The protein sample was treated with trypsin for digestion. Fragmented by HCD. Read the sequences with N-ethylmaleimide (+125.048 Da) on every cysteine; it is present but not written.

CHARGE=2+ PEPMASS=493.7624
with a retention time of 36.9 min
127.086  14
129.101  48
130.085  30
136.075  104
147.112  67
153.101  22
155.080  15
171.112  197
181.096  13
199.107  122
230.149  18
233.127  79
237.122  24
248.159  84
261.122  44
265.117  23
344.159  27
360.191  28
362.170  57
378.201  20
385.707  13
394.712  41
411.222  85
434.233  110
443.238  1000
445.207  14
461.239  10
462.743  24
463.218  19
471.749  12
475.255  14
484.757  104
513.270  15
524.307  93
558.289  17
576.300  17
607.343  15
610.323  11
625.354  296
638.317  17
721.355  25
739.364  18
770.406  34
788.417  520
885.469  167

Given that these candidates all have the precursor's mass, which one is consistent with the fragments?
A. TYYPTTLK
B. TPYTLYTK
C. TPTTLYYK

TPYTLYTK, candidate B.

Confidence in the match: 0.99
Labelled peaks:
443.238	y7++
788.417	y6
625.354	y5
171.112	a2
885.469	y7
199.107	b2
434.233	y7-H2O++
484.757	parent-H2O++
136.075	immonium Y
524.307	y4
411.222	y3
248.159	y2
233.127	internal-PY-CO
147.112	y1
362.170	b3
129.101	y1-H2O
261.122	internal-PY
394.712	y6++
770.406	y6-H2O
130.085	y1-NH3
360.191	internal-YTL-H2O
344.159	b3-H2O
721.355	b6-H2O
237.122	internal-YT-CO
265.117	internal-YT
378.201	internal-YTL
463.218	b4
230.149	y2-H2O
739.364	b6
576.300	b5
638.317	internal-PYTLY
558.289	b5-H2O
607.343	y5-H2O
475.255	internal-PYTL
445.207	b4-H2O
181.096	b2-H2O
385.707	y6-H2O++